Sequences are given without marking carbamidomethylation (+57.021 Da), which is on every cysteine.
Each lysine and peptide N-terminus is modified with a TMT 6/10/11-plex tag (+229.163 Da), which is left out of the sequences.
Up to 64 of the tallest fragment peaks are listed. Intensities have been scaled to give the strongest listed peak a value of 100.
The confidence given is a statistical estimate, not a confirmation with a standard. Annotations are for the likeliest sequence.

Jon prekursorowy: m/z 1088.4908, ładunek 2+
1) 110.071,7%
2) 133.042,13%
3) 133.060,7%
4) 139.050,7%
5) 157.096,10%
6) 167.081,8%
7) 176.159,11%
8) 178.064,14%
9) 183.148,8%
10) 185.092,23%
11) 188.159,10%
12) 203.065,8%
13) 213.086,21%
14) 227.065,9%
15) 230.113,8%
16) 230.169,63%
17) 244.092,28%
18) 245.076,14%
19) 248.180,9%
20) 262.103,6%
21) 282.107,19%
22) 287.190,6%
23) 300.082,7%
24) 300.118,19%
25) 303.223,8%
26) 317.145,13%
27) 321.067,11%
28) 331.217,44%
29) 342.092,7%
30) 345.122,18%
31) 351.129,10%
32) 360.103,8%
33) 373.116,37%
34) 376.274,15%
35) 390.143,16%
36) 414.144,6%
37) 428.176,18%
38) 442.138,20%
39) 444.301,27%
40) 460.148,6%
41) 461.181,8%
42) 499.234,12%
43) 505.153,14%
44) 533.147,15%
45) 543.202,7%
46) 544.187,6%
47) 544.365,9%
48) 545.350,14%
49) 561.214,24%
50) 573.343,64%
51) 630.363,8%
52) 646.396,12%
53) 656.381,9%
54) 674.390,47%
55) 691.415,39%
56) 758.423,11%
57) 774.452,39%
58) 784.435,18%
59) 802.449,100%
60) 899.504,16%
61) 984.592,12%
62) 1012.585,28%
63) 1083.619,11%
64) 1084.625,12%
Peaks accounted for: y(2)+ +QD at 262.10, y(5)+ +PSD at 561.21, b(1)+ +T at 331.22, b(2)+ +L at 444.30, b(3)+ +E at 573.34, b(4)+ +T at 674.39, b(5)+ +Q at 802.45, b(6)+ +P at 899.50, b(7)+ +L at 1012.59, b(8)+ +A at 1083.62, y(2)-H2O+ at 244.09, y(2)-NH3+ at 245.08, y(3)-NH3+ at 360.10, y(5)-H2O+ at 543.20, y(5)-NH3+ at 544.19, b(4)-H2O+ at 656.38, b(5)-H2O+ at 784.44, a(1)+ at 303.22, a(3)+ at 545.35, a(4)+ at 646.40, a(5)+ at 774.45, a(7)+ at 984.59, internal PS-CO at 157.10, internal PS-H2O at 167.08, internal PS at 185.09, internal SD at 203.07, internal PD at 213.09, internal TQ at 230.11, internal PSD-H2O at 282.11, internal PSD at 300.12, internal CC at 321.07, internal CPS at 345.12, internal PDC at 373.12, internal PSDQ at 428.18, internal CPSD at 460.15, internal CCPS at 505.15, internal PDCC at 533.15, C(cam) immonium at 133.04, cleaved tag at 230.17, b(8)+ M+1 at 1084.63
Candidate: TLETQPLAPDCCPSDQD, probability 0.99
Monoisotopic mass: 2174.9663 Da; Error: +0.3 ppm; Bonds covered: 10 of 16; Cleavage: one end was not made by the enzyme

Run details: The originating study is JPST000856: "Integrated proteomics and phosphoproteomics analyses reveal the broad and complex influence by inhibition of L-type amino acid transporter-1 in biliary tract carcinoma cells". Material from Homo sapiens was analysed. Recorded for this sample: strain: KKU-213; material: biliary tract cancer cells; extract: IMAC phosphopeptide enrichment. Digestion was done with trypsin. Measurements were performed with Q Exactive as the instrument.